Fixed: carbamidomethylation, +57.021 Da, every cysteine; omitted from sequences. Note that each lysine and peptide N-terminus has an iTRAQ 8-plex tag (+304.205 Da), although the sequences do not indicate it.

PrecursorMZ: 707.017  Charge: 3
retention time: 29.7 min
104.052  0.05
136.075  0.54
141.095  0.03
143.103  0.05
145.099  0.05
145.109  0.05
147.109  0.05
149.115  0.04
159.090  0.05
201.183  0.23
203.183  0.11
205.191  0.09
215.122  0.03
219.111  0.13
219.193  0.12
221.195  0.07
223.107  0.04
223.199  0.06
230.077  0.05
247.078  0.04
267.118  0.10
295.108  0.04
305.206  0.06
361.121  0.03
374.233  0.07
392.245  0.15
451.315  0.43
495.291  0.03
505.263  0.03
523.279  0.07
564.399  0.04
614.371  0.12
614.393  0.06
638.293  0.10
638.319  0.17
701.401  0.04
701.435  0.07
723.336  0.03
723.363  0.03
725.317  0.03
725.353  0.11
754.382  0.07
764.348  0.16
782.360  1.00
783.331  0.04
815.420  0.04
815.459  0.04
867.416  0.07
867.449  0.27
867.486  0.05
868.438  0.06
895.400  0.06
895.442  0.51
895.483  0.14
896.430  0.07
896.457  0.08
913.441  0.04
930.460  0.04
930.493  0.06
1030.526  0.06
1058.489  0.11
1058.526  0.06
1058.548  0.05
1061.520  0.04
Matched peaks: y1 +K at 451.32, y2 +Y at 614.37, y3 +S at 701.40, y4 +N at 815.46, y5 +D at 930.49, y6 +M at 1061.52, b1 +S at 392.25, b2 +M at 523.28, b3 +D at 638.32, b4 +S at 725.35, b5 +G at 782.36, b6 +I at 895.44, b7 +Y at 1058.53, y5-17 at 913.44, b5-18 at 764.35, a2 at 495.29, a6 at 867.45, internal-DN at 230.08, internal-YM at 295.11, imm M at 104.05, imm Y at 136.08
Peptide: SMDSGIYMDNSYK (99%)
Chemical formula: C77[13C]14H143N21[15N]2O30S2; Calculated monoisotopic mass: 2118.0223 Da; Share of listed intensity explained: 58%; Bond coverage: 12 of 12; Protein match: Caspase-3 (CASP3, Q8MJU1); Protein positions: 26-38; Measured neutral mass: 2118.029 Da; Residues whose order the peaks leave open: none

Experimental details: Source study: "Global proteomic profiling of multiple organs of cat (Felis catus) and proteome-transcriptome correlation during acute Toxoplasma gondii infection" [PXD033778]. Organism(s): Felis catus. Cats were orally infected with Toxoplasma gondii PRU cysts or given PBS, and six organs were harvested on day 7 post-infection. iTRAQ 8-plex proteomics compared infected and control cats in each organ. Recorded for this sample: time: 7 days post-infection. The digest was prepared with trypsin. Instrument: TripleTOF 5600.